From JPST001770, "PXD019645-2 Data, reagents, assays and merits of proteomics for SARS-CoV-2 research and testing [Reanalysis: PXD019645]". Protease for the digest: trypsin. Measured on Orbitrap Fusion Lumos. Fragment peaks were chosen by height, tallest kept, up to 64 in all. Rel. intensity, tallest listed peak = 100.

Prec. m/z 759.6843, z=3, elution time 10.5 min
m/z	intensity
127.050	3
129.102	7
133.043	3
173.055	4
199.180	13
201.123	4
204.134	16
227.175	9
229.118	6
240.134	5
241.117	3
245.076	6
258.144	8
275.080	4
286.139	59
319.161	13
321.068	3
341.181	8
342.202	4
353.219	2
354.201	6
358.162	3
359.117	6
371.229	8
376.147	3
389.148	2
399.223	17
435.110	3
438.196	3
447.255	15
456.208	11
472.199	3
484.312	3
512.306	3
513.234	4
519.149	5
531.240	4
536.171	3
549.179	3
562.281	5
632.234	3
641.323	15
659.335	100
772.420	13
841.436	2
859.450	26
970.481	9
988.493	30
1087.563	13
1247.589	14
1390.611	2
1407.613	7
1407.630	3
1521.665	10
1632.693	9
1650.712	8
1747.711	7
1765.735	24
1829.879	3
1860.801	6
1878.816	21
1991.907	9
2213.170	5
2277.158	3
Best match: GDILLDENC(cam)C(cam)VESLPDKDGK - 99%
Mods: carbamidomethylation on C9 and carbamidomethylation on C10 | Chemical formula: C93H153N25O37S2 | Calculated mass: 2276.0301 Da | Explained intensity: 90% | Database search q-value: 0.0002 | Observed mass: 2276.031 Da | Order not shown by the fragments: G1-D2, G19-K20
Assignments: y6+ at 659.335, b3+ at 286.139, y9+ at 988.493, y8+ at 859.450, y15+ at 1765.735, y16+ at 1878.816, b4+ at 399.223, y2+ at 204.134, y4+ at 447.255, y6-H2O+ at 641.323, y11+ at 1247.589, y10+ at 1087.563, y3+ at 319.161, y7+ at 772.420, int. IL-CO at 199.180, int. PDKD at 456.208, y13+ at 1521.665, y17+ at 1991.907, y9-H2O+ at 970.481, y14-H2O+ at 1632.693, int. IL at 227.175, a4+ at 371.229, a3+ at 258.144, int. PDK at 341.181, y14+ at 1650.712, y1-H2O+ at 129.102, y15-H2O+ at 1747.711, int. DI at 229.118, int. DE at 245.076, int. DEN at 359.117, y16-H2O+ at 1860.801, y5+ at 562.281, int. DENC(cam) at 519.149, b2+ at 173.055, int. DIL at 342.202, int. SL at 201.123, int. NC(cam) at 275.080, a5+ at 484.312, y12+ at 1407.630, immonium C(cam) at 133.043, int. NC(cam)C(cam) at 435.110, int. LDE at 358.162, int. C(cam)C(cam)VE at 549.179, int. C(cam)C(cam) at 321.068, b5+ at 512.306, int. C(cam)VE at 389.148, y8-H2O+ at 841.436